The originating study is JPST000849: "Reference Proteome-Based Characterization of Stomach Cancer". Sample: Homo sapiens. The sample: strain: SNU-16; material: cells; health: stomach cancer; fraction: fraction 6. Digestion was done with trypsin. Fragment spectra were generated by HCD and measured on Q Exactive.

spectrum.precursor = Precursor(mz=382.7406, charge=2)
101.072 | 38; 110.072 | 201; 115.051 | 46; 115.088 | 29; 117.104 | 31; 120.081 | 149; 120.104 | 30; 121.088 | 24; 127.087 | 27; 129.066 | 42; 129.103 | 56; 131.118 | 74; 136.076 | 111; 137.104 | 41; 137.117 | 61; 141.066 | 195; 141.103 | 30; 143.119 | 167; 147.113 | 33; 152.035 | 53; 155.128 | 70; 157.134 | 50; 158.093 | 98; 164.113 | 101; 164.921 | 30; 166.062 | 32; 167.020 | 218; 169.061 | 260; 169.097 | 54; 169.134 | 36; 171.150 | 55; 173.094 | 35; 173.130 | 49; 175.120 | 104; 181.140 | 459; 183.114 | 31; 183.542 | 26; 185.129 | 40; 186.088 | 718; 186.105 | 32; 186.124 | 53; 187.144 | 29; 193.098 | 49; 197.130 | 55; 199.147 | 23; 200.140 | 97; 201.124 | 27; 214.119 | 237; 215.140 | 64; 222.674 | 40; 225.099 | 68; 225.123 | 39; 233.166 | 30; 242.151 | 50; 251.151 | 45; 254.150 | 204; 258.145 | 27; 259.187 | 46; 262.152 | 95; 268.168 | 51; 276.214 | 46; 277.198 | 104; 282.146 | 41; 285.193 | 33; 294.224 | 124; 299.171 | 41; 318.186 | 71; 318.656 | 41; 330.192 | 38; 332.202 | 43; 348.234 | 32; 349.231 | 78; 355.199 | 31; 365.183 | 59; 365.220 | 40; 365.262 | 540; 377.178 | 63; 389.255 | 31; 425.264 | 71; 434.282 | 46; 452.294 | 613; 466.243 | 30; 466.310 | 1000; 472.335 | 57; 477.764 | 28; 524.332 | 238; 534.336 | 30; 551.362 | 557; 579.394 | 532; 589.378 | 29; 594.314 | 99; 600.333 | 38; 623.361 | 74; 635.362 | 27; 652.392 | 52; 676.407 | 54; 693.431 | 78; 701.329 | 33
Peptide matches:
1) ANITAIR(+6.02) (prob. 98%)
Modified residues: a heavy SILAC label on R7
Mass error: +2.5 ppm
Explained intensity: 43%
Cleavages seen: 6 of 6
Ions assigned:
mz,ion
157.13,int AI-CO
158.09,a2
164.11,y1-NH3
169.06,b2-NH3
173.09,int TA
181.14,y1
185.13,int AI
186.09,b2
187.14,int IT-CO
197.13,int IT-H2O
215.14,int IT
276.21,y2-H2O
277.20,y2-NH3
282.15,b3-NH3
294.22,y2
299.17,b3
348.23,y3-NH3
365.26,y3
466.31,y4
579.39,y5
676.41,y6-NH3
693.43,y6